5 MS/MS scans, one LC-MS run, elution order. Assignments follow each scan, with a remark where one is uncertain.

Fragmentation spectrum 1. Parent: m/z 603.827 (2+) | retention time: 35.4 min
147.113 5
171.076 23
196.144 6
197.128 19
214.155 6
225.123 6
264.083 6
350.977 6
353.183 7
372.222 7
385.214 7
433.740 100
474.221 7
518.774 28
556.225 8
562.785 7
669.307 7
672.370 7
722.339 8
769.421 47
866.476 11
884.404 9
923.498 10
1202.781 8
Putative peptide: unknown

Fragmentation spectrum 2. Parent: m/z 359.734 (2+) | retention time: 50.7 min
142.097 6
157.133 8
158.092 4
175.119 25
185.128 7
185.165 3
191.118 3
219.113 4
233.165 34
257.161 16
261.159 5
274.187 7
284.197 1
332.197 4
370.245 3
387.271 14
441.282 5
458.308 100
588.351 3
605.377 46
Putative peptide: unassigned

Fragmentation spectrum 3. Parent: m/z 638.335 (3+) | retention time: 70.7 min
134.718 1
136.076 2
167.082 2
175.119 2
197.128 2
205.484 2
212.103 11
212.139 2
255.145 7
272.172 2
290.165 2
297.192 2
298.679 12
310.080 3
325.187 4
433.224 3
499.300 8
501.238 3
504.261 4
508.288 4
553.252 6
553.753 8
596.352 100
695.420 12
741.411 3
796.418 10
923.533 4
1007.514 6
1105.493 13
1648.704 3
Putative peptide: C[Carbamidomethyl]LPPIQERDAHPARPR
Confidence in the match: strong, 90%
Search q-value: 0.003; Residues the ladder does not order: C1-H11, A13-R16
Fragment matches: 290.165 [y5-17^2+], 298.679 [y5^2+], 499.300 [y4], 596.352 [y5]

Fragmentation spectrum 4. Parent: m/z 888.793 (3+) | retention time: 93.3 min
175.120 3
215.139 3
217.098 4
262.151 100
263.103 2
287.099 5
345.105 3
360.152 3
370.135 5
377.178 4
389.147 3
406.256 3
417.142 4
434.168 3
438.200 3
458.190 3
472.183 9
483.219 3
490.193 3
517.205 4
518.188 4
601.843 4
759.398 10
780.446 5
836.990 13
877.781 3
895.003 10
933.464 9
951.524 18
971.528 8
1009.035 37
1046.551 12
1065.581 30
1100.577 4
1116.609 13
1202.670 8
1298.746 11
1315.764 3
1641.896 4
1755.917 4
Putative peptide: none found

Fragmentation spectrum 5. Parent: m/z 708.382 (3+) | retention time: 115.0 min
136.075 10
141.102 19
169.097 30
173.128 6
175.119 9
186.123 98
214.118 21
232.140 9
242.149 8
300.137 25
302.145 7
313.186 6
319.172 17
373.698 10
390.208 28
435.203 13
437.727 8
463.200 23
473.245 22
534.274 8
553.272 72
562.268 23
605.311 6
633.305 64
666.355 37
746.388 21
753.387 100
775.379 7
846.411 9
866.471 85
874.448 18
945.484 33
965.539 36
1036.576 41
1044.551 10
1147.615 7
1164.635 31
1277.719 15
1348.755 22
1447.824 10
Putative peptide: unassigned

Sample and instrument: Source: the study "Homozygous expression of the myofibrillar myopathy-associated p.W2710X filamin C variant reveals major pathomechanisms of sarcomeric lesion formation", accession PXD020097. The origin of the sample is Mus musculus. The proteins had been digested by trypsin. Instrument | Q Exactive.